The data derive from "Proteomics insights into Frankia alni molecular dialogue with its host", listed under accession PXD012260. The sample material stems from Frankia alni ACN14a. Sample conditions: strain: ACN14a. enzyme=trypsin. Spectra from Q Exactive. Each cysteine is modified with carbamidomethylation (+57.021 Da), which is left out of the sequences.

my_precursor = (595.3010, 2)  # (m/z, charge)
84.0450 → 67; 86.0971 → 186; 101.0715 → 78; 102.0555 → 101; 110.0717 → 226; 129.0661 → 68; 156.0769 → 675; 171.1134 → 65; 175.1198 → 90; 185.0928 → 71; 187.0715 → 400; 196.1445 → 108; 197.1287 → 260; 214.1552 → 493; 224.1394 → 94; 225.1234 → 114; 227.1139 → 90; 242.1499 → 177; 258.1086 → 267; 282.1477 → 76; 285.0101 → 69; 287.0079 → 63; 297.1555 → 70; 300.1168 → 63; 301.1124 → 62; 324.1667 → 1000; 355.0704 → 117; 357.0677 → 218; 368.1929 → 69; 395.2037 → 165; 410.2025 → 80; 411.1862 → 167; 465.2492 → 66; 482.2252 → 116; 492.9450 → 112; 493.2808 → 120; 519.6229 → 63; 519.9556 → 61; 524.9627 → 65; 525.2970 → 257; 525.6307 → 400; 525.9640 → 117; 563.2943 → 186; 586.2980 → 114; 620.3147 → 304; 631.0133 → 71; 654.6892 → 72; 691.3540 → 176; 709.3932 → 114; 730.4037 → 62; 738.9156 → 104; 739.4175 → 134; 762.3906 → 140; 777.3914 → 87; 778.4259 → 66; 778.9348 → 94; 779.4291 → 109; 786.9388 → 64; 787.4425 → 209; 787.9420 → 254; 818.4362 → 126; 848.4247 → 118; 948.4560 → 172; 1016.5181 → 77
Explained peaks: y1 156.0769, y2 227.1139, y3 324.1667, y4 395.2037, y6 563.2943, y6++ 282.1477, y7 620.3147, y8 691.3540, y9 762.3906, y11 948.4560, b2 242.1499, b2-H2O 224.1394, b2-NH3 225.1234, b4-H2O 410.2025, b4-NH3 411.1862, b5-NH3 482.2252, b9-H2O 777.3914, b10-H2O 848.4247, b12-H2O 1016.5181, a1 101.0715, a2 214.1552, prec-H2O++ 586.2980, int AG 129.0661, int LG 171.1134, int GE 187.0715, int GEA 258.1086, int AAGP 297.1555, E-H2O immonium 84.0450, L/I immonium 86.0971, E immonium 102.0555, H immonium 110.0717
Best candidate: QLGEAAGPAAPAH [0.99]
Modified residues: none
Theoretical neutral mass: 1188.5887 Da
Protein match: DUF5130 domain-containing protein (FRAAL1854, Q0RPM6)
Location: 116-128
Organism: Frankia alni
Termini: one end was not made by the enzyme